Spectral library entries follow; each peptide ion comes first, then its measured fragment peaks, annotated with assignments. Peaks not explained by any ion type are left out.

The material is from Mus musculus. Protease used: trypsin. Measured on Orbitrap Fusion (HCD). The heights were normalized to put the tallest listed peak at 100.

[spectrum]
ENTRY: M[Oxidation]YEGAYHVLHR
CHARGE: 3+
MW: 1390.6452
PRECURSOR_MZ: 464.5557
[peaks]
* 136.08 = 80 "imm. Y"
* 158.09 = 9 "y1-NH3"
* 175.12 = 80 "y1"
* 247.11 = 9 "b2-CH4SO"
* 283.11 = 65 "a2"
* 295.15 = 16 "y2-NH3"
* 312.18 = 32 "y2"
* 331.20 = 46 "y5^2"
* 376.15 = 10 "b3-CH4SO"
* 408.23 = 10 "y3-NH3"
* 412.73 = 12 "y6^2"
* 425.26 = 96 "y3"
* 476.76 = 19 "y8^2"
* 504.21 = 17 "b5-CH4SO"
* 507.31 = 8 "y4-NH3"
* 524.33 = 100 "y4"
* 532.27 = 10 "y9-H2O^2"
* 661.39 = 47 "y5"
* 667.27 = 35 "b6-CH4SO"
* 824.45 = 11 "y6"
Probability: 99%

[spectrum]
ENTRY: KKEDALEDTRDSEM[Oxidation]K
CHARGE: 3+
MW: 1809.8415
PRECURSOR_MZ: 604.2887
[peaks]
* 147.11 = 42 "y1"
* 230.15 = 62 "y2-CH4SO"
* 257.20 = 29 "b2"
* 294.15 = 53 "y2"
* 316.12 = 32 "internal EDA"
* 373.18 = 26 "internal DTR"
* 409.70 = 100 "y7-CH4SO^2"
* 441.71 = 98 "y7^2"
* 501.27 = 19 "b4"
* 510.22 = 14 "y4"
* 572.29 = 19 "b5"
* 582.96 = 32 "parent-CH4SO^3"
* 681.31 = 32 "y12-CH4SO^2"
* 713.31 = 20 "y12^2"
* 745.84 = 81 "y13-CH4SO^2"
* 750.85 = 17 "b13-NH3^2"
* 759.36 = 42 "b13^2"
* 768.83 = 14 "y13-H2O^2"
* 769.32 = 20 "y13-NH3^2"
* 777.84 = 40 "y13^2"
* 809.89 = 53 "y14-CH4SO^2"
* 818.40 = 31 "y7-CH4SO"
* 841.88 = 35 "y14^2"
* 882.40 = 17 "y7"
* 929.46 = 51 "b8"
* 1062.48 = 33 "y9-CH4SO"
* 1126.45 = 19 "y9"
* 1175.56 = 19 "y10-CH4SO"
* 1239.57 = 14 "y10"
Probability: 99%

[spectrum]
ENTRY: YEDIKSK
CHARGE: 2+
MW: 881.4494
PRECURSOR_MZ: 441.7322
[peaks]
* 102.05 = 3 "imm. E"
* 129.10 = 44 "y1-H2O"
* 130.09 = 2 "y1-NH3"
* 136.08 = 100 "imm. Y"
* 147.11 = 3 "y1"
* 216.13 = 5 "y2-H2O"
* 227.07 = 1 "internal ED-H2O"
* 234.14 = 12 "y2"
* 242.19 = 4 "internal IK"
* 245.08 = 6 "internal ED"
* 265.12 = 21 "a2"
* 293.11 = 4 "b2"
* 344.23 = 3 "y3-H2O"
* 351.19 = 1 "y6-H2O^2"
* 357.21 = 2 "internal DIK"
* 362.24 = 10 "y3"
* 408.14 = 3 "b3"
* 444.24 = 4 "internal DIKS"
* 475.32 = 7 "y4"
* 590.35 = 9 "y5"
* 632.30 = 1 "b5-NH3"
* 701.38 = 3 "y6-H2O"
* 719.39 = 7 "y6"
Probability: 99%

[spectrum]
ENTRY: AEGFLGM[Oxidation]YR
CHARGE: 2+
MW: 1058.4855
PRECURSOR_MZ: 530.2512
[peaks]
* 102.05 = 23 "imm. E"
* 120.08 = 33 "imm. F"
* 136.08 = 5 "imm. Y"
* 158.09 = 5 "y1-NH3"
* 173.09 = 96 "a2"
* 175.12 = 17 "y1"
* 201.09 = 64 "b2"
* 258.11 = 38 "b3"
* 321.16 = 8 "y2-NH3"
* 338.18 = 9 "y2"
* 478.24 = 59 "y4-CH4SO"
* 542.24 = 60 "y4"
* 591.33 = 54 "y5-CH4SO"
* 655.32 = 42 "y5"
* 738.39 = 12 "y6-CH4SO"
* 795.42 = 100 "y7-CH4SO"
* 802.40 = 7 "y6"
* 859.42 = 29 "y7"
Probability: 99%

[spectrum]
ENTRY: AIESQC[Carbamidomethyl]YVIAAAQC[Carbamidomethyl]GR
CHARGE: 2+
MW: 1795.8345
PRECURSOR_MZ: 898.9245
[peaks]
* 157.13 = 45 "a2"
* 175.12 = 10 "y1"
* 185.13 = 33 "b2"
* 198.09 = 4 "internal SQ-H2O"
* 216.10 = 11 "internal SQ"
* 232.14 = 8 "y2"
* 289.10 = 4 "internal QC[Carbamidomethyl]"
* 296.11 = 5 "internal C[Carbamidomethyl]Y-CO"
* 314.17 = 12 "b3"
* 324.10 = 7 "internal C[Carbamidomethyl]Y"
* 375.15 = 9 "y3-NH3"
* 376.13 = 9 "internal SQC[Carbamidomethyl]"
* 383.19 = 4 "b4-H2O"
* 392.17 = 13 "y3"
* 401.20 = 7 "b4"
* 452.16 = 4 "internal QC[Carbamidomethyl]Y"
* 502.22 = 4 "y4-H2O"
* 503.21 = 6 "y4-NH3"
* 505.17 = 4 "internal ESQC[Carbamidomethyl]"
* 520.23 = 15 "y4"
* 529.26 = 4 "b5"
* 574.24 = 5 "y5-NH3"
* 591.27 = 37 "y5"
* 662.31 = 48 "y6"
* 689.31 = 5 "b6"
* 690.31 = 5 "y12-NH3^2"
* 716.32 = 5 "y7-NH3"
* 733.34 = 100 "y7"
* 846.43 = 100 "y8"
* 945.49 = 59 "y9"
* 1108.56 = 51 "y10"
* 1268.58 = 58 "y11"
* 1379.63 = 6 "y12-NH3"
* 1396.64 = 11 "y12"
* 1483.67 = 16 "y13"
Probability: 99%